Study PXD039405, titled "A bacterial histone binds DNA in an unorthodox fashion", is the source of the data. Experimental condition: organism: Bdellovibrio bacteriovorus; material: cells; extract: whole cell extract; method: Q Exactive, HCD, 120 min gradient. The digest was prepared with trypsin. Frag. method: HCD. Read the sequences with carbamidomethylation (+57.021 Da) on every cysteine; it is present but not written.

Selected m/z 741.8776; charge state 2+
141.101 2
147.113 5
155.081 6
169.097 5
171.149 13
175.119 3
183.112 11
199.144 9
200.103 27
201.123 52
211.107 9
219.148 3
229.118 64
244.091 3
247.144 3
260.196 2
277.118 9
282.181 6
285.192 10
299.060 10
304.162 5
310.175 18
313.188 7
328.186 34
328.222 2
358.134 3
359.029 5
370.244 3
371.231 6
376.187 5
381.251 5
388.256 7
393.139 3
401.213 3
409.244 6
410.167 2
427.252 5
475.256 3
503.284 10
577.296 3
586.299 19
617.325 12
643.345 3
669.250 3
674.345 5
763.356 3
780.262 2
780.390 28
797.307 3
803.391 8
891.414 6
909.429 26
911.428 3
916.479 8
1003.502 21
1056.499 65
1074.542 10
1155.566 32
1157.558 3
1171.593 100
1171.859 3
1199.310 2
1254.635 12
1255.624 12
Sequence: EVVVFEYNDQLK
Confidence: 99%
Modified residues: none
Formula: C68H103N15O22
Explained intensity: 59%
Peak identities: y1 at 147.113; int VV-CO at 171.149; int VV at 199.144; a2 at 201.123; b2-H2O at 211.107; int VF-CO at 219.148; b2 at 229.118; int DQ at 244.091; int VF at 247.144; y2 at 260.196; int FE at 277.118; b3-H2O at 310.175; b3 at 328.186; int NDQ at 358.134; y3-H2O at 370.244; y3-NH3 at 371.231; int VFE at 376.187; y3 at 388.256; int YND at 393.139; b4-H2O at 409.244; b4 at 427.252; int VVFE at 475.256; y4 at 503.284; y5 at 617.325; y6-NH3 at 763.356; y6 at 780.390; y7-H2O at 891.414; y7 at 909.429; y8 at 1056.499; y9 at 1155.566; y10 at 1254.635
Likely co-fragmented peptide: AGALPASLEQLEER, 2+, precursor 742.39. Ions: y1 at 175.119; b3 at 200.103; y2 at 304.162; b4 at 313.188; y5 at 674.345; y6 at 803.391; y8 at 1003.502; y9 at 1074.542; y10 at 1171.593